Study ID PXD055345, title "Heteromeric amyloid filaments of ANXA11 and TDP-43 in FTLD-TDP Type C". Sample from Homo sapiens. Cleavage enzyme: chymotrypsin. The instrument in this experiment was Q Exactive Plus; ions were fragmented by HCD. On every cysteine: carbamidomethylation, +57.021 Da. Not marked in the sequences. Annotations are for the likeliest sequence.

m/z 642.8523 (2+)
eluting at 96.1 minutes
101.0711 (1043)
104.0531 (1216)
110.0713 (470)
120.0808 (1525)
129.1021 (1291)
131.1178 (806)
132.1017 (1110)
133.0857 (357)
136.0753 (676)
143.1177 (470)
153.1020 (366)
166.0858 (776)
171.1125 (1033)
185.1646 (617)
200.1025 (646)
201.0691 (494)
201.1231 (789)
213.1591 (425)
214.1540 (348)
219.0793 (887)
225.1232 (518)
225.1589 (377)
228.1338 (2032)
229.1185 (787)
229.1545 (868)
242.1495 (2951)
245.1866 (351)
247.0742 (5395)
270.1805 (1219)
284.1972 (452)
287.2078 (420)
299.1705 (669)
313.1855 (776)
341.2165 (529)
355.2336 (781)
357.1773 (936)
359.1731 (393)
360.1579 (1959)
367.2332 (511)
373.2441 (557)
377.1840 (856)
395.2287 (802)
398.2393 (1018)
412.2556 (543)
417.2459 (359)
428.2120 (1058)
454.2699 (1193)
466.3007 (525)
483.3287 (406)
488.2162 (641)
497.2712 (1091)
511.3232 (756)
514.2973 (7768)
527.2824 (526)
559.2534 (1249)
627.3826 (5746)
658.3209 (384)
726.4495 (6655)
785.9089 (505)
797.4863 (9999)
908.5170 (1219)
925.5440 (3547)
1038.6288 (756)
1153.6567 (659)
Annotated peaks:
immonium Q	101.0711
immonium M	104.0531
y1	132.1017
int AV-CO	143.1177
int AV	171.1125
int VL-CO	185.1646
int QA	200.1025
int DL-CO	201.1231
int VL	213.1591
int LQ-CO	214.1540
a2	219.0793
int DL	229.1185
int LQ	242.1495
b2	247.0742
int AVL	284.1972
int QAV	299.1705
int LQA	313.1855
int DLQ	357.1773
b3	360.1579
int LQAV	412.2556
y3	417.2459
int DLQA	428.2120
y8-H2O^2	454.2699
b4	488.2162
y4-NH3	497.2712
y4	514.2973
b5	559.2534
y5	627.3826
b6	658.3209
y6	726.4495
y7	797.4863
y8-NH3	908.5170
y8	925.5440
y9	1038.6288
y10	1153.6567
Potential peptides:
1) MDLQAVLPREL, probability 99%
PTMs: none
Elemental formula: C56H97N15O17S
Precursor error: -0.6 ppm
Bond coverage: 9 of 10
From protein: Sigma intracellular receptor 2 (TMEM97, Q5BJF2)
Organism: Homo sapiens
Precursor neutral mass: 1283.690 Da